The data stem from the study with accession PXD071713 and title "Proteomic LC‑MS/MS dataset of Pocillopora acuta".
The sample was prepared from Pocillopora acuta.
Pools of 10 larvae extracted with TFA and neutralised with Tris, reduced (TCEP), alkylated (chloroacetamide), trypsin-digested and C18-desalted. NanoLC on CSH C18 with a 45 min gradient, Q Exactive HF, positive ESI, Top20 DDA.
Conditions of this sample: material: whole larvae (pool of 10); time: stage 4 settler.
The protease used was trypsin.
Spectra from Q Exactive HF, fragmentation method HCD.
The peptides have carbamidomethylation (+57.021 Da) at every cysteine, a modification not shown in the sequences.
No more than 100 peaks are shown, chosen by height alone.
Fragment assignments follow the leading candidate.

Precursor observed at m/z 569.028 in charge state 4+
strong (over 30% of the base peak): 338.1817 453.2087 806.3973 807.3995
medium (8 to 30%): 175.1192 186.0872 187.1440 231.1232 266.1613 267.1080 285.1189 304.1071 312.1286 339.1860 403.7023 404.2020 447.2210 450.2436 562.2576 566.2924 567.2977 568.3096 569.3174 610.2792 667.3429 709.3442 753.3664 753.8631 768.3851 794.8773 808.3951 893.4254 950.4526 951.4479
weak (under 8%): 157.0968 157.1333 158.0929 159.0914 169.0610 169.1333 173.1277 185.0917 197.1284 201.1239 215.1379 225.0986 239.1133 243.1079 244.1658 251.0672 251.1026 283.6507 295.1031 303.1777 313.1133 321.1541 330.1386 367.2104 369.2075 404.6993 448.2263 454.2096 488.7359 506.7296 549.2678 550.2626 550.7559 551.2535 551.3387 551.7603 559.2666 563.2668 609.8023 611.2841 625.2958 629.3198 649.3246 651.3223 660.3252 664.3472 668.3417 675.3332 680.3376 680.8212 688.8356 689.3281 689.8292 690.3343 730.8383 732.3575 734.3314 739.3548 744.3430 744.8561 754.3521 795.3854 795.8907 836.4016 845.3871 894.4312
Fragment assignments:
| m/z | ion |
|---|---|
| 175.1192 | y1 +R |
| 338.1817 | y2 +Y |
| 453.2087 | y3 +D |
| 566.2924 | y4 +L |
| 283.6507 | y4++ |
| 667.3429 | y5 +T |
| 768.3851 | y6 +T |
| 266.1613 | b2 +KH |
| 367.2104 | b3 +T |
| 551.3387 | b5 +LA |
| 369.2075 | b6++ +W |
| 609.8023 | b10++ |
| 660.3252 | b11++ +T |
| 688.8356 | b12++ +G |
| 753.3664 | b13++ +E |
| 158.0929 | y1-NH3 |
| 321.1541 | y2-NH3 |
| 549.2678 | y4-NH3 |
| 649.3246 | y5-H2O |
| 651.3223 | b11-H2O++ |
| 744.3430 | b13-H2O++ |
| 744.8561 | b13-NH3++ |
| 794.8773 | b14-H2O++ |
| 159.0914 | imm(W) |
| 339.1860 | y2 13C |
| 454.2096 | y3 13C |
| 567.2977 | y4 13C |
| 668.3417 | y5 13C |
| 753.8631 | b13++ 13C |
| 795.3854 | b14-H2O++ 13C |
| 795.8907 | b14-H2O++ 13C2 |
Possible identities:
1) KHTLAWTEHNTGETTLDYR (prob. 0.99)
Modified residues: none
Matched intensity: 34%
Bonds covered: 13 of 18